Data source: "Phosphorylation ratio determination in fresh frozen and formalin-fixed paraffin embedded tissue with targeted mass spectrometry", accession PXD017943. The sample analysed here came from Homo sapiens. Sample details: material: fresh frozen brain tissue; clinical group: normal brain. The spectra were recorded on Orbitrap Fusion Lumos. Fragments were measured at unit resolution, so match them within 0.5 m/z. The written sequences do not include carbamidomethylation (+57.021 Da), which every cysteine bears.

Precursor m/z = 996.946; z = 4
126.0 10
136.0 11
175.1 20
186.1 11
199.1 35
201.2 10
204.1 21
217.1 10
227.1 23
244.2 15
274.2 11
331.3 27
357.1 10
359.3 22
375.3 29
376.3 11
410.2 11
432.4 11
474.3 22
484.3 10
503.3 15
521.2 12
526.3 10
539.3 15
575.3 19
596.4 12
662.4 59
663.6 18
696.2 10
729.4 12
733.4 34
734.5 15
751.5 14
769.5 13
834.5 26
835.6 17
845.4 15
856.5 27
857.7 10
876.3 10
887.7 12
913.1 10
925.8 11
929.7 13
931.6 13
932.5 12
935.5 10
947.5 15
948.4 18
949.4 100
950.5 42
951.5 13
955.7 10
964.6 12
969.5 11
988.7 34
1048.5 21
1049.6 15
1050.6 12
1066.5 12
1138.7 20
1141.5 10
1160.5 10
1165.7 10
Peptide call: unknown
Precursor neutral mass: 3983.755 Da